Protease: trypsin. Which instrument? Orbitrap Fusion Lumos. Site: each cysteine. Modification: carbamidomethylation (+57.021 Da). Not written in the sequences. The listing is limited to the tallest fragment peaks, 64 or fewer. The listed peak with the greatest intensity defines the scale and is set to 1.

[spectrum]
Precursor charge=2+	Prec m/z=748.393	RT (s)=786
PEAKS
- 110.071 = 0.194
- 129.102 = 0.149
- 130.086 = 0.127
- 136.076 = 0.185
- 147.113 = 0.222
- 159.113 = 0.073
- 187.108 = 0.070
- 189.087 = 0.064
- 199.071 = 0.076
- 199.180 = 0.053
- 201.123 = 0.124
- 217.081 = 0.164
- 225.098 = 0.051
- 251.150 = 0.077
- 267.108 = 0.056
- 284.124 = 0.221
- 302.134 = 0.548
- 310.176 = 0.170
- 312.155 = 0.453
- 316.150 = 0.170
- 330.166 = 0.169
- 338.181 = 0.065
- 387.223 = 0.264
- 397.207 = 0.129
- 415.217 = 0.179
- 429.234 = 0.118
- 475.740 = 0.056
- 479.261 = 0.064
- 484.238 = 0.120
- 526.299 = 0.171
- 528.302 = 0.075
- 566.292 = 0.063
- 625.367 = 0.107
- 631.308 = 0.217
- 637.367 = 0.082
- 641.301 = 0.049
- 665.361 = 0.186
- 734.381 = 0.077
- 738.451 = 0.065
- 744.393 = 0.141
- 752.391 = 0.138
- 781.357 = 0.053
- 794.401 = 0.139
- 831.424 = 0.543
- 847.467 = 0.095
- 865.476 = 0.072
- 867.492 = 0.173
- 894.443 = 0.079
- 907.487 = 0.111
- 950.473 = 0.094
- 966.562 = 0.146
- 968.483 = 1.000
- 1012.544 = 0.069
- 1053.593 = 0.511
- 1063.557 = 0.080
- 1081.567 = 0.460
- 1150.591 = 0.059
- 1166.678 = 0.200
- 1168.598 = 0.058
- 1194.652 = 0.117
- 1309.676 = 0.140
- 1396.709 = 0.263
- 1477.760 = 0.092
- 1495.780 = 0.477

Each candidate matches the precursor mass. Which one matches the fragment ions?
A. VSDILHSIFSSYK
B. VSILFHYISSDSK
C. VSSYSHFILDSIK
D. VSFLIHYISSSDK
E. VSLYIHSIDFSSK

VSDILHSIFSSYK, labeled A.

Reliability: 99%
Annotation: 968.48 [y8], 302.13 [b3], 831.42 [y7], 1495.78 [p], 1081.57 [y9], 387.22 [a4], 1396.71 [y12], 147.11 [y1], 284.12 [b3-H2O], 631.31 [y5], 110.07 [H immonium], 665.36 [b6], 136.08 [Y immonium], 415.22 [b4], 316.15 [internal SDI], 310.18 [y2], 129.10 [y1-H2O], 744.39 [y6], 1309.68 [y11], 752.39 [b7], 397.21 [y3], 130.09 [y1-NH3], 201.12 [internal SI], 484.24 [y4], 429.23 [internal SDIL], 1194.65 [y10], 847.47 [b8-H2O], 950.47 [y8-H2O], 637.37 [a6], 1063.56 [y9-H2O], 251.15 [internal LH], 734.38 [b7-H2O], 528.30 [b5], 159.11 [a2], 865.48 [b8], 187.11 [b2], 1012.54 [b9], 338.18 [internal LHS], 479.26 [internal DILH], 1168.60 [b11-H2O], 475.74 [y8-H2O²⁺], 225.10 [internal HS]